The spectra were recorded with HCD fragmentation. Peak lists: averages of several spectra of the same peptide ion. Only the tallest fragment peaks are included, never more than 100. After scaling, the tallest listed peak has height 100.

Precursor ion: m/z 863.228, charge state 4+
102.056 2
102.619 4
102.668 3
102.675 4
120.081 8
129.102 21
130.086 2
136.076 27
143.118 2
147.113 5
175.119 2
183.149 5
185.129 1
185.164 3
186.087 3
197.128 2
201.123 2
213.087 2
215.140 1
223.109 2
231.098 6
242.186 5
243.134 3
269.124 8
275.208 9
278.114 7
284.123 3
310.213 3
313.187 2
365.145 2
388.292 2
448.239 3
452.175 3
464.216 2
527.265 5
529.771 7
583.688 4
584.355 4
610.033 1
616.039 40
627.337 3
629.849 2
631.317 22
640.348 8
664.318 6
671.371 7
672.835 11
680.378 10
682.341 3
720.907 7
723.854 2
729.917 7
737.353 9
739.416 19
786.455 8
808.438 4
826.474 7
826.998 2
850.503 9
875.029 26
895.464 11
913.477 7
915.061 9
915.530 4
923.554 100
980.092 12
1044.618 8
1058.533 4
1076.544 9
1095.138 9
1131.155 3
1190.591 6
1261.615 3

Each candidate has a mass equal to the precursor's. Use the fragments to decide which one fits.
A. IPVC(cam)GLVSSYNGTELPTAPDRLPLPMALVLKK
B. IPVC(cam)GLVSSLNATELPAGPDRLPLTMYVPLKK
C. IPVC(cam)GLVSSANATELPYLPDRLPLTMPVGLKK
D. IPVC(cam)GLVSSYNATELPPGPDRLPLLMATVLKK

D = IPVC(cam)GLVSSYNATELPPGPDRLPLLMATVLKK. b and y ions that find a matching peak: 11 for A, 9 for B, 9 for C and 18 for D.

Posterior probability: 98%
Fragment ions:
147.113: y(1) +K
275.208: y(2) +K
388.292: y(3) +L
875.029: y(16) 2+
583.688: y(16) 3+
923.554: y(17) 2+ +P
616.039: y(17) 3+
980.092: y(18) 2+ +L
1044.618: y(19) 2+ +E
1095.138: y(20) 2+ +T
310.213: b(3) +IPV
527.265: b(5) +C(cam)G
640.348: b(6) +L
739.416: b(7) +V
913.477: b(9) +SS
1076.544: b(10) +Y
1190.591: b(11) +N
1261.615: b(12) +A
129.102: y(1)-H2O
130.086: y(1)-NH3
808.438: b(8)-H2O
895.464: b(9)-H2O
1058.533: b(10)-H2O
183.149: a(2)
186.087: internal-NA
197.128: internal-PV
201.123: internal-TV
213.087: internal-PD
215.140: internal-EL-CO
231.098: internal-TE
242.186: internal-LK
243.134: internal-EL
278.114: internal-YN
365.145: internal-SYN
452.175: internal-SSYN
464.216: internal-PPGPD
102.056: immonium E
136.076: immonium Y